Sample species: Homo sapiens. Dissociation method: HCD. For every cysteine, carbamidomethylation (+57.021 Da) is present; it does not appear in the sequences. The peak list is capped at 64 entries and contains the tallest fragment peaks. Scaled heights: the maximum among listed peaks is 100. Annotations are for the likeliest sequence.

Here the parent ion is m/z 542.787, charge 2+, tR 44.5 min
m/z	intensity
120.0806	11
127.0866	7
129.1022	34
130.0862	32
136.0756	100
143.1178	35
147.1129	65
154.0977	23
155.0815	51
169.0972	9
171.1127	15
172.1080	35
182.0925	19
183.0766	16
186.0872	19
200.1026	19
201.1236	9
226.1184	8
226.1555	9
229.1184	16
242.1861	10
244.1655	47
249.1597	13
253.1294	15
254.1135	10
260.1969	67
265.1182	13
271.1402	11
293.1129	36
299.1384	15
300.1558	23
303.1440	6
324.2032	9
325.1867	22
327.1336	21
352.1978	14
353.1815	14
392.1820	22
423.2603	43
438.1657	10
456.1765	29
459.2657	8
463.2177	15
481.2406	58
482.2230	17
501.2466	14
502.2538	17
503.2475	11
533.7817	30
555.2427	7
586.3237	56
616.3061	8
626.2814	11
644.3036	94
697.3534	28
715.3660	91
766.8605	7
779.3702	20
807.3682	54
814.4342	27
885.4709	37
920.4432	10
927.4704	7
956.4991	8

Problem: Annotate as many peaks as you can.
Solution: 129.1022 = y_1-H2O; 130.0862 = y_1-NH3; 136.0756 = imm Y; 143.1178 = internal AV-CO; 147.1129 = y_1; 171.1127 = internal AV; 172.1080 = a_2; 182.0925 = b_2-H2O; 183.0766 = b_2-NH3; 200.1026 = b_2; 201.1236 = internal VE-CO; 229.1184 = internal VE; 242.1861 = y_2-H2O; 253.1294 = b_3-H2O; 254.1135 = b_3-NH3; 260.1969 = y_2; 265.1182 = internal EY-CO; 271.1402 = b_3; 293.1129 = internal EY; 299.1384 = internal YY-CO; 300.1558 = internal AVE; 327.1336 = internal YY; 352.1978 = b_4-H2O; 353.1815 = b_4-NH3; 392.1820 = internal VEY; 423.2603 = y_3; 438.1657 = internal EYY-H2O; 456.1765 = internal EYY; 463.2177 = internal AVEY; 481.2406 = b_5-H2O; 482.2230 = b_5-NH3; 533.7817 = precursor-H2O 2+; 555.2427 = internal VEYY; 586.3237 = y_4; 644.3036 = b_6-H2O; 697.3534 = y_5-H2O; 715.3660 = y_5; 807.3682 = b_7-H2O; 814.4342 = y_6; 885.4709 = y_7; 920.4432 = b_8-H2O

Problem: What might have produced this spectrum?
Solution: QAAVEYYIK [firm, 99%]